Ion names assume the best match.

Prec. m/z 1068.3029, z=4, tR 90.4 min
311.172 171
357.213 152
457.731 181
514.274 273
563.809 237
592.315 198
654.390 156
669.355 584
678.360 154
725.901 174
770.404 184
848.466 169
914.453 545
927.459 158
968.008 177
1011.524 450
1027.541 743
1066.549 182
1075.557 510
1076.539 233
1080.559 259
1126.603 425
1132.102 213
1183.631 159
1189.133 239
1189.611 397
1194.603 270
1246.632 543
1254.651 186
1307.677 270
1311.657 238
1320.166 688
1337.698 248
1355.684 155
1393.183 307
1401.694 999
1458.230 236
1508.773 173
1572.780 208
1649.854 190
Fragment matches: 357.213 b_4, 457.731 b_9 2+, 514.274 b_10 2+, 563.809 b_11 2+, 592.315 b_12 2+, 654.390 y_6, 669.355 b_14-H2O 2+, 678.360 b_14 2+, 725.901 b_15-H2O 2+, 848.466 y_8, 914.453 b_9, 968.008 y_18 2+, 1011.524 y_19 2+, 1027.541 b_10, 1066.549 y_20-H2O 2+, 1075.557 y_20 2+, 1080.559 y_10, 1126.603 b_11, 1132.102 y_21 2+, 1183.631 b_12, 1189.133 y_22 2+, 1194.603 y_11, 1246.632 y_23 2+, 1254.651 b_13, 1307.677 y_12, 1311.657 y_24-NH3 2+, 1320.166 y_24 2+, 1337.698 b_14-H2O, 1393.183 y_25-NH3 2+, 1401.694 y_25 2+, 1458.230 y_26 2+, 1508.773 y_27 2+, 1572.780 y_29 2+, 1649.854 y_15
Top candidate: TGVVKEGDQIVGATIYFDNLQSGEVTQLLNTMGHHTVGLK
Confidence: 0.99
Alternatives: none
Formula: C187H301N51O61S
Theoretical neutral mass: 4269.1740 Da
Bond coverage: 21 of 39
Observed mass: 4269.182 Da
Order not shown by the fragments: T1-V4, K5-Q9, G23-V25, T26-L28, T31-M32, G33-H34, H35-K40

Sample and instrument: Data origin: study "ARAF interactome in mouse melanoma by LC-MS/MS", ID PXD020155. Species sampled: Mus musculus. The sample: strain: NRAS-mutated mouse melanoma cells; material: cultured melanoma cells; medium: HAM F-12 with 10% fetal bovine serum; extract: anti-ARAF immunoprecipitation, on-bead tryptic digest. The digesting enzyme was trypsin. Fragmentation by HCD; spectra measured on Q Exactive HF-X.